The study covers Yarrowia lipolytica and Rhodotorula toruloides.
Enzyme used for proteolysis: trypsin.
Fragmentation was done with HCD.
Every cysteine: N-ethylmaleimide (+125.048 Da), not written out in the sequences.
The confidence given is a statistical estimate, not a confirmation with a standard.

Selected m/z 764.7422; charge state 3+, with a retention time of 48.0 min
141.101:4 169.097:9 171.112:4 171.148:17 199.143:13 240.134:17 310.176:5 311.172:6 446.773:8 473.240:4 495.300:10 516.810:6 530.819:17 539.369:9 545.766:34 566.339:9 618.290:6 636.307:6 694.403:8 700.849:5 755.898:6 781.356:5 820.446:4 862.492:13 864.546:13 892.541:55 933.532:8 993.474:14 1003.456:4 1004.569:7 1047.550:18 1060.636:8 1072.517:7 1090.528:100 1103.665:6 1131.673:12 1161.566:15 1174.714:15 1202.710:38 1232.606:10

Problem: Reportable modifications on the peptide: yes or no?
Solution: No modifications to list.

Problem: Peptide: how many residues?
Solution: Peptide length = 23 residues.

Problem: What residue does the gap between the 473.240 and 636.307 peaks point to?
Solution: A gap of 163.067 fits tyrosine (Y), residue mass 163.063.

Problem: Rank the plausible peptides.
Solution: {"VVIARPGAGAPAAAPTGAQYYYK": 0.99}

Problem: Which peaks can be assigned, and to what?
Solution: 141.101: internal AP-CO, 169.097: internal AP, 171.148: a2, 199.143: b2, 240.134: internal APA, 310.176: y2, 311.172: internal APAA, 446.773: b10²⁺, 473.240: y3, 495.300: b11²⁺, 530.819: b12²⁺, 539.369: b5, 545.766: y9²⁺, 566.339: b13²⁺, 618.290: internal PTGAQY, 636.307: y4, 700.849: y13²⁺, 820.446: b19-NH3²⁺, 864.546: a10, 892.541: b10, 993.474: y8, 1047.550: y21²⁺, 1060.636: b12, 1072.517: y9-H2O, 1090.528: y9, 1131.673: b13, 1161.566: y10, 1174.714: a14, 1202.710: b14, 1232.606: y11